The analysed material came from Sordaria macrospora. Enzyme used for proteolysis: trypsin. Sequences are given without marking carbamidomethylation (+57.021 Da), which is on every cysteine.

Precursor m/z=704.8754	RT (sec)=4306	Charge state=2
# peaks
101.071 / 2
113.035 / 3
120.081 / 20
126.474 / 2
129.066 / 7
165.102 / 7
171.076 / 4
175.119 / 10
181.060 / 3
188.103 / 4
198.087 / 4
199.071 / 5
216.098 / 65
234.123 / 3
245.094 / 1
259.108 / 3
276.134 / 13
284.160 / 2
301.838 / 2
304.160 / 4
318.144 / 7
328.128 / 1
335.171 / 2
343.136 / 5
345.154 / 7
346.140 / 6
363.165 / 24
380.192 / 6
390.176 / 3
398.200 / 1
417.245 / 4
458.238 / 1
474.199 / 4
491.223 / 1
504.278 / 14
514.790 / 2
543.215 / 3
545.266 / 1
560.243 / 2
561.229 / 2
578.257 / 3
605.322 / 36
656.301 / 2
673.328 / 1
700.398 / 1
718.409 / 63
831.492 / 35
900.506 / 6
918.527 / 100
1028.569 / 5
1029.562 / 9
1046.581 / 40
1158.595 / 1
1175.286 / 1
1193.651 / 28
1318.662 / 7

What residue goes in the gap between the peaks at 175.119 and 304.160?
Gap of 129.041 observed, consistent with residue mass 129.043 for glutamate (E).

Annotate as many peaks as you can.
175.119 y1+ | 304.160 y2+ | 417.245 y3+ | 504.278 y4+ | 605.322 y5+ | 718.409 y6+ | 831.492 y7+ | 918.527 y8+ | 1046.581 y9+ | 1193.651 y10+ | 216.098 b2+ | 363.165 b3+ | 491.223 b4+ | 578.257 b5+ | 700.398 y6-H2O+ | 900.506 y8-H2O+ | 1028.569 y9-H2O+ | 1029.562 y9-NH3+ | 514.790 y9-H2O++ | 198.087 b2-H2O+ | 199.071 b2-NH3+ | 345.154 b3-H2O+ | 346.140 b3-NH3+ | 474.199 b4-NH3+ | 560.243 b5-H2O+ | 561.229 b5-NH3+ | 673.328 b6-H2O+ | 188.103 a2+ | 335.171 a3+ | 276.134 FQ internal | 390.176 NFQ internal | 101.071 immonium Q | 120.081 immonium F

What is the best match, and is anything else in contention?
1) TNFQSIITSLER [99%]

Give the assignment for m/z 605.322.
mz=605.322; ion=y5+; description=the last 5 residues (TSLER), charge 1+

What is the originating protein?
Interferon-related developmental regulator N-terminal domain-containing protein (SMACR_07832, A0A8S8ZRL4), residues 351 to 362.